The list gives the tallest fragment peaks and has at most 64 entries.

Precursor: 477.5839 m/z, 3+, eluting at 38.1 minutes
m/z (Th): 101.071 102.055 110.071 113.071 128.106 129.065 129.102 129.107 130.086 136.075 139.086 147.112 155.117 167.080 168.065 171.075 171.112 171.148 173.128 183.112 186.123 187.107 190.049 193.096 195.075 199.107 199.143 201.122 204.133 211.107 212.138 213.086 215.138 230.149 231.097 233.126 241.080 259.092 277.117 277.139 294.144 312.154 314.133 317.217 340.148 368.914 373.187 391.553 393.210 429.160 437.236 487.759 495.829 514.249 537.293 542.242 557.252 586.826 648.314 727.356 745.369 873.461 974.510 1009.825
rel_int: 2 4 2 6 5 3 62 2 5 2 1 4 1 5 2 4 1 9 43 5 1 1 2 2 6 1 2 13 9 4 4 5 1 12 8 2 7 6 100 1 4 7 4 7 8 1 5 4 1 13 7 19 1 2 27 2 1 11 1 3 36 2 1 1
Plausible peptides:
1. EEVVTKPTDDIGK (0.99)
Modified residues: none
Formula: C61H103N15O24
Calculated mass: 1429.7300 Da
Explained intensity: 49%
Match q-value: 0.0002
From protein: Large ribosomal subunit protein uL22 (bma-rpl-17, A0A0K0JP61)
Protein's organism: Brugia malayi
Identified fragments: 147.11 is y1, 204.13 is y2, 317.22 is y3, 648.31 is y6, 745.37 is y7, 373.19 is y7^2+, 873.46 is y8, 437.24 is y8^2+, 974.51 is y9, 487.76 is y9^2+, 537.29 is y10^2+, 586.83 is y11^2+, 391.55 is y11^3+, 259.09 is b2, 129.10 is y1-18, 130.09 is y1-17, 186.12 is y2-18, 187.11 is y2-17, 727.36 is y7-18, 241.08 is b2-18, 340.15 is b3-18, 102.06 is a1, 231.10 is a2, 314.13 is internal-PTD, 429.16 is internal-PTDD, 542.24 is internal-PTDDI

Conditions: The sample was obtained from Brugia malayi. Recorded for this sample: material: whole worms; time: adult female; treatment: PNGase F deglycosylation in 18O water; extract: total tryptic peptides (no enrichment). The digest was prepared with trypsin. The instrument in this experiment was Q Exactive; ions were fragmented by HCD.